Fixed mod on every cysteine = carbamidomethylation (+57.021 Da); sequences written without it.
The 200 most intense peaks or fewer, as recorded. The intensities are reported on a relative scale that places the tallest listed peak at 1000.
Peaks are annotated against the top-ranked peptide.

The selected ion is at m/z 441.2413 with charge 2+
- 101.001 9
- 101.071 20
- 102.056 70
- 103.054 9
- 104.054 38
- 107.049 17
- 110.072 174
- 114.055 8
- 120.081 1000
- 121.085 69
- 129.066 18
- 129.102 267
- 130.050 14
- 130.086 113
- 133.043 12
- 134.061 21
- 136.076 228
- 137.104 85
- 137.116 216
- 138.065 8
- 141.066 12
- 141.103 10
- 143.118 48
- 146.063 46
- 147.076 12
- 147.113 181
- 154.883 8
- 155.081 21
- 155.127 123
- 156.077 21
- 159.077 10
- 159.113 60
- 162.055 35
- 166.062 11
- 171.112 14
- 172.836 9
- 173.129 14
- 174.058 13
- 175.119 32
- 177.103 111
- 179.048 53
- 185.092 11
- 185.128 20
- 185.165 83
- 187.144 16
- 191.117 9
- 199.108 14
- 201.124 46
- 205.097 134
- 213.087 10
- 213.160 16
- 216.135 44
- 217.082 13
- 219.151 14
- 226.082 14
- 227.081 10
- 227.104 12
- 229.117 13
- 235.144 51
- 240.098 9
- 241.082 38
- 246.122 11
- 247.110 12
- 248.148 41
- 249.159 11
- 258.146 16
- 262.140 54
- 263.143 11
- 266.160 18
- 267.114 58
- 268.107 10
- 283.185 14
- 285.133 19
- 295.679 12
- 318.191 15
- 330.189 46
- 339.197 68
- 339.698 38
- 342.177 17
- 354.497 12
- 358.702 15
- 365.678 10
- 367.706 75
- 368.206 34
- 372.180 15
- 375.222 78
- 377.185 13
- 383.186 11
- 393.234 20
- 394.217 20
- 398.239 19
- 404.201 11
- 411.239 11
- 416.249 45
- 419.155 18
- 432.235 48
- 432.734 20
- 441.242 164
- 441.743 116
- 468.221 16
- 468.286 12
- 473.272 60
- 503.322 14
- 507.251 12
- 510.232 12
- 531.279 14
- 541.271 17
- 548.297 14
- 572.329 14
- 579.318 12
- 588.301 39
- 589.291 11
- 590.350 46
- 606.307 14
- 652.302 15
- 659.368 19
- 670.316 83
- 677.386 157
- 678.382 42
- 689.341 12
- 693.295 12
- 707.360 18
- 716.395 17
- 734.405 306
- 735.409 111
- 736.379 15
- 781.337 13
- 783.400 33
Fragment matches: y1 +K (147.113), y2 +D (262.140), y3 +I (375.222), y4 +K (503.322), y5 +S (590.350), y5 2+ (295.679), y6 +S (677.386), y6 2+ (339.197), y7 +G (734.405), y7 2+ (367.706), b2 +FG (205.097), b5 +SSK (507.251), y1-H2O (129.102), y1-NH3 (130.086), y6-H2O (659.368), y6-H2O 2+ (330.189), y7-H2O (716.395), y7-H2O 2+ (358.702), a2 (177.103), parent-H2O 2+ (432.235), parent 2+ (441.242), internal-ID-CO (201.124), internal-SK (216.135), internal-ID (229.117), internal-SSKI (416.249), imm F (120.081), imm F M+1 (121.085), y2 M+1 (263.143), y6 2+ M+1 (339.698), y7 2+ M+1 (368.206), parent-H2O 2+ M+1 (432.734), parent 2+ M+1 (441.743), y7 M+1 (735.409)
Candidate sequences:
- FGSSKIDK (confidence 0.99)
PTMs: none
Theoretical neutral mass: 880.4654 Da
Error: +3.0 ppm
Intensity explained: 56%
Backbone bonds with an ion: 7 of 7
Protein's organism: Homo sapiens
Measured neutral mass: 880.468 Da
Order taken from the database: none

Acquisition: Organism(s): Homo sapiens. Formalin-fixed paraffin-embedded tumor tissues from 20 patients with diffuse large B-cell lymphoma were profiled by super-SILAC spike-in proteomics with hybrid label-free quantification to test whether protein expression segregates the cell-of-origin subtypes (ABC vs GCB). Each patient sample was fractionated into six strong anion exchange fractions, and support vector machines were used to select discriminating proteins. Recorded for this sample: material: formalin-fixed paraffin-embedded tumor tissue; clinical group: diffuse large B-cell lymphoma; mixed: patient tumor and super-SILAC cell line standard; extract: tryptic peptides, strong anion exchange fractionation. Digest: trypsin. The method of fragmentation was HCD.